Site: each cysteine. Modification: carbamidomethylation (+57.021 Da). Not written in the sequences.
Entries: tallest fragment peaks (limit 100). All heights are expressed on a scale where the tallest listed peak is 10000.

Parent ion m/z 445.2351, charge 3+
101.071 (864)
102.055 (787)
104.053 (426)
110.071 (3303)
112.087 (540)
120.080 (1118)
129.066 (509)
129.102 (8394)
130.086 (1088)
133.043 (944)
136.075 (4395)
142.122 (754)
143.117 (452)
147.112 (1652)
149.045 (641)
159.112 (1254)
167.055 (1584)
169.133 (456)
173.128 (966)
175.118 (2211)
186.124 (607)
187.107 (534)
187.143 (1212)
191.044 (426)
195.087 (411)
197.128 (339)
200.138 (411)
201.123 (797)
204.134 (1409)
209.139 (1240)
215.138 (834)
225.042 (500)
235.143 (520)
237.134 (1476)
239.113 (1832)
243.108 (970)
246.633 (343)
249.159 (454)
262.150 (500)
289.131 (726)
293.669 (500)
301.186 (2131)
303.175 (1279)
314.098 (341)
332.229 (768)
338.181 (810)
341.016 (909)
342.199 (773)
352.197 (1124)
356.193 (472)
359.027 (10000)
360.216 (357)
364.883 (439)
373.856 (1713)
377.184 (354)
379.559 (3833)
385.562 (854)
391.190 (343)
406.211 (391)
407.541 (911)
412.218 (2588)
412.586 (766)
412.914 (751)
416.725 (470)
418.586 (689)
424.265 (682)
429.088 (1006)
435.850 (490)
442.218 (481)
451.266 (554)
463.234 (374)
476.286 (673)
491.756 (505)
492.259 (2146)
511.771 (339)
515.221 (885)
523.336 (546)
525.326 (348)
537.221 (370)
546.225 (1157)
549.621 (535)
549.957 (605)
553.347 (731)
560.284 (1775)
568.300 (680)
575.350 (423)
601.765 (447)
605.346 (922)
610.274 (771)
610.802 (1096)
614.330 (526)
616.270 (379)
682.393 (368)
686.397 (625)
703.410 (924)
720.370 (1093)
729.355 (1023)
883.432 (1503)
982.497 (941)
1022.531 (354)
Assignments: y1 +K 147.11, y2 +G 204.13, y3 +K 332.23, y4 +C 492.26, y4²⁺ 246.63, y5 +L 605.35, y5²⁺ 303.18, y6 +D 720.37, y7 +Y 883.43, y7²⁺ 442.22, y8 +V 982.50, y8²⁺ 491.76, y9²⁺ +H 560.28, y9³⁺ 373.86, y10²⁺ +T 610.80, y10³⁺ 407.54, b2 +LT 215.14, b3 +H 352.20, b4 +V 451.27, b5 +Y 614.33, b6 +D 729.36, y1-H2O 129.10, y1-NH3 130.09, y2-H2O 186.12, y2-NH3 187.11, b2-H2O 197.13, a2 187.14, int(THV) 338.18, int(HVYD) 515.22, Imm-H 110.07, Imm-C(cam) 133.04, Imm-Y 136.08
Rank 1: LTHVYDLCKGK
Reliability: very strong
Modifications: only the fixed ones
Calculated monoisotopic mass: 1332.6860 Da
Bonds covered: 10 of 10
Protein: DNA-directed RNA polymerase II subunit RPB1 (Polr2a, P08775)
Position in protein: 141-151
Species: Mus musculus
Order not fixed by the main ion series: none

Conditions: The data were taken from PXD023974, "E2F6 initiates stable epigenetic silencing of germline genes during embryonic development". The sample material stems from Mus musculus. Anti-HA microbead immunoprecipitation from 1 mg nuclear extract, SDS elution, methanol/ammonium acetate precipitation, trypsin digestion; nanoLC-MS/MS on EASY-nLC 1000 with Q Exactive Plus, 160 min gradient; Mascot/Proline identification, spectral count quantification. Recorded for this sample: strain: E14TG2a embryonic stem cells; material: nuclear extract; genotype: 3xHA-E2F6 expressing; treatment: anti-HA immunoprecipitation. The peptides were measured on Q Exactive Plus.